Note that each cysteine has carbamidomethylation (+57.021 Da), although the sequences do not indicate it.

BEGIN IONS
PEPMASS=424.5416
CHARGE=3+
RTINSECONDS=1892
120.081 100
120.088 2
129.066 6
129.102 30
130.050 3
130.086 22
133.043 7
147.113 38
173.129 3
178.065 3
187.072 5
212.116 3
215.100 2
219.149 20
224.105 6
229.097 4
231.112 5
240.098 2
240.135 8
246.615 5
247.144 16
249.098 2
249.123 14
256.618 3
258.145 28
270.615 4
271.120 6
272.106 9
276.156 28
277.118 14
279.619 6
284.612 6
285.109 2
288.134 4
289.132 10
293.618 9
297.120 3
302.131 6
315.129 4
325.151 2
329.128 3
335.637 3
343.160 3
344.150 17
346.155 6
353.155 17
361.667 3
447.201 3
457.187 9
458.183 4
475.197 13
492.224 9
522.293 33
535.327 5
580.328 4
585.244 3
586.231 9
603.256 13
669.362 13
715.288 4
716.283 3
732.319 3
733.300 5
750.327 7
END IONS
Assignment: CKGEQFVFEK - near certain, 99%
PTMs: only the fixed ones
Theoretical neutral mass: 1270.6016 Da
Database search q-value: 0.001
Source protein: Beta-crystallin B2 (CRYBB2, P02522)
Protein's organism: Bos taurus
Stretches of unproven order: C1-K2
Ion assignments: imm F at 120.081; y1-H2O at 129.102; y1-NH3 at 130.086; a1 at 133.043; y1 at 147.113; internal GE at 187.072; y3(2+) at 212.116; internal FV-CO at 219.149; b4-H2O(2+) at 229.097; internal FV at 247.144; internal FE-CO at 249.123; y2-H2O at 258.145; b2-H2O at 271.120; b2-NH3 at 272.106; y2 at 276.156; internal FE at 277.118; b2 at 289.132; b5-NH3(2+) at 293.618; internal GEQ-H2O at 297.120; b5(2+) at 302.131; internal GEQ at 315.129; b3-NH3 at 329.128; b3 at 346.155; a4 at 447.201; b4-H2O at 457.187; b4 at 475.197; y4 at 522.293; b5-H2O at 585.244; b5-NH3 at 586.231; b5 at 603.256; y5 at 669.362; b6-H2O at 732.319; b6-NH3 at 733.300; b6 at 750.327

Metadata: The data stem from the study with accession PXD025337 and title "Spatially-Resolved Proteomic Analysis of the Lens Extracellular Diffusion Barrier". The analysed material came from Bos taurus. The sample was digested using trypsin. Peptides were fragmented with HCD and the spectra were recorded on Q Exactive Plus.